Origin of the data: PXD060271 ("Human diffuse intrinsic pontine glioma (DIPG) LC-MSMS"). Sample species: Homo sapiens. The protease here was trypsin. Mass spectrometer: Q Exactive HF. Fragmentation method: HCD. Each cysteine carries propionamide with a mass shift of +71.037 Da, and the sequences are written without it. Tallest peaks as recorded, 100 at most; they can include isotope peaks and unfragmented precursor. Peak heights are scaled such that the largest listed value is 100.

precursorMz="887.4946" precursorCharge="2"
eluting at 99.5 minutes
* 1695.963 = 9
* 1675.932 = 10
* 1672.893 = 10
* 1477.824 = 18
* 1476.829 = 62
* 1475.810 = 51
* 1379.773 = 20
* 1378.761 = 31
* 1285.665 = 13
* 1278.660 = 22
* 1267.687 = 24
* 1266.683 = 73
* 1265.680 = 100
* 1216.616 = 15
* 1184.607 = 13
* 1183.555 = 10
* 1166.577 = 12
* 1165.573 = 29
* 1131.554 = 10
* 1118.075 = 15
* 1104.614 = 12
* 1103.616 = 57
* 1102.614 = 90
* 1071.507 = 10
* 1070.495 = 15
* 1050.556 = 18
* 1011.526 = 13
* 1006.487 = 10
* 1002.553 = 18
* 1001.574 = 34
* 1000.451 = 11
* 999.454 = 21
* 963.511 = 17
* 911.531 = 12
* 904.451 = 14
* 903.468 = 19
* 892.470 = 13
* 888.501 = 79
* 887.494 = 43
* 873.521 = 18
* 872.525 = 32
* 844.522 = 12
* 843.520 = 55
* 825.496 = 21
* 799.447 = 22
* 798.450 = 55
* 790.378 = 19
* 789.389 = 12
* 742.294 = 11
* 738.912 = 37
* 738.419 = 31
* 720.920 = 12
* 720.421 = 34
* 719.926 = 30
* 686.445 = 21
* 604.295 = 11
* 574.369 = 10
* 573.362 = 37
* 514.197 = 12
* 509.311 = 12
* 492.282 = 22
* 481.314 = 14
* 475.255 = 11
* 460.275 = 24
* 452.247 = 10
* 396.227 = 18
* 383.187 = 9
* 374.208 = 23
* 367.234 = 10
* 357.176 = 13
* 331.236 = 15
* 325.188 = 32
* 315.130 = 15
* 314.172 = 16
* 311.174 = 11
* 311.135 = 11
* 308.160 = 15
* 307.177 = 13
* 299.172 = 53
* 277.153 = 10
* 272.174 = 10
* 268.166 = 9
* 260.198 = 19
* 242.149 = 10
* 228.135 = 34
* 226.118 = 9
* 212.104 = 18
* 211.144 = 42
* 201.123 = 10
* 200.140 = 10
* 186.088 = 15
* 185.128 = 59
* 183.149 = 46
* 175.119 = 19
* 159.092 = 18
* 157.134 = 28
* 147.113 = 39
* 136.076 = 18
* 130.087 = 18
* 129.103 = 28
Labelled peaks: 1265.68 y10 | 1102.61 y9 | 1266.68 y10 M+1 | 185.13 b2 | 1103.62 y9 M+1 | 299.17 b3 | 1475.81 y12 | 887.49 parent++ | 147.11 y1 | 573.36 y5 | 1001.57 y8 | 872.53 y7 | 325.19 internal-NPL | 1378.76 y11 | 738.42 y12++ | 157.13 a2 | 129.10 y1-H2O | 460.28 y4 | 1267.69 y10 M+2 | 374.21 internal-PLY | 492.28 b5-NH3 | 686.45 y6 | 1379.77 y11 M+1 | 790.38 internal-PLYTEW | 260.20 y2 | 136.08 Imm-Y | 159.09 Imm-W | 873.52 y7 M+1 | 396.23 b4 | 130.09 y1-NH3 | 314.17 internal-LEA | 331.24 y3 | 481.31 a5 | 1184.61 b10-NH3 | 509.31 b5 | 1104.61 y9 M+2 | 604.30 internal-PLYTE | 475.26 internal-PLYT | 574.37 y5 M+1
Top hit: LANPLYTEWILEAIK (confidence 99%)
Modified residues: none | Calculated monoisotopic mass: 1772.9713 Da | Precursor mass error: +1.9 ppm | Share of listed intensity explained: 51% | Protein match: Histone acetyltransferase KAT6A (KAT6A, Q92794) | Position in protein: 4-18 | Taxon: Homo sapiens | Observed mass: 1772.975 Da | Order not fixed by the main ion series: L1-A2